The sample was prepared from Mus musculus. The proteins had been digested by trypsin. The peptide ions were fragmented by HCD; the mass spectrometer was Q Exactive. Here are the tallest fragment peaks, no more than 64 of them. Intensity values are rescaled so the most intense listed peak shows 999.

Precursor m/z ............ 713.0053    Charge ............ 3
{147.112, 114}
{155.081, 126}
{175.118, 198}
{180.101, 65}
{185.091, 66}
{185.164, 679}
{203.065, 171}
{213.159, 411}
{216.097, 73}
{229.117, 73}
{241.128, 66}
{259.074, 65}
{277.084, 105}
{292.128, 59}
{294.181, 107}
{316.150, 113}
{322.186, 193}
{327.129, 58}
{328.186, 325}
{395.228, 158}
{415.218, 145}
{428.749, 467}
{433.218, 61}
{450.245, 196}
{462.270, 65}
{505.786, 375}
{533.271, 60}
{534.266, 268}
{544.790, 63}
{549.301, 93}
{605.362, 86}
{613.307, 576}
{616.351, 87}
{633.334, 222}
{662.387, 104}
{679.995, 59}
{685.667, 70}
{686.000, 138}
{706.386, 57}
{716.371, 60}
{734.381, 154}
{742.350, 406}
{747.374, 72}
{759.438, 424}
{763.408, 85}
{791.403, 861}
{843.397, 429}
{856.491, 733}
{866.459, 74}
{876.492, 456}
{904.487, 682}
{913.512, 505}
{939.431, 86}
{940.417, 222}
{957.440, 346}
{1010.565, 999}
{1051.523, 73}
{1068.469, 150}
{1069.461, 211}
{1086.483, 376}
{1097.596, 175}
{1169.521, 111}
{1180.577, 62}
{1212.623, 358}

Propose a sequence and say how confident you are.
TRFEVTGLM[Oxidation]ENTEYQFR (almost certain)

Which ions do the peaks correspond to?
175.12 y1, 216.10 int(NT), 229.12 int(EV), 241.13 b2-NH3, 259.07 int(M[Oxidation]E-H2O), 277.08 int(M[Oxidation]E), 292.13 int(YQ), 322.19 y2, 433.22 y3-NH3, 450.25 y3, 534.27 b4, 613.31 y4, 633.33 b5, 706.39 a6, 716.37 b6-H2O, 734.38 b6, 742.35 y5, 763.41 a7, 791.40 b7, 843.40 y6, 876.49 a8, 904.49 b8, 939.43 y7-H2O, 957.44 y7, 1051.52 b9, 1068.47 y8-H2O, 1069.46 y8-NH3, 1086.48 y8, 1169.52 y9-CH4SO
Probable second peptide in the scan: VLDSPGPPGPITFK, charge 2, m/z 712.89; its peaks: 147.11 y1, 213.16 b2, 294.18 y2, 328.19 b3, 395.23 y3, 415.22 b4, 605.36 y5, 662.39 y6, 759.44 y7, 856.49 y8, 913.51 y9, 1010.57 y10, 1097.60 y11, 1212.62 y12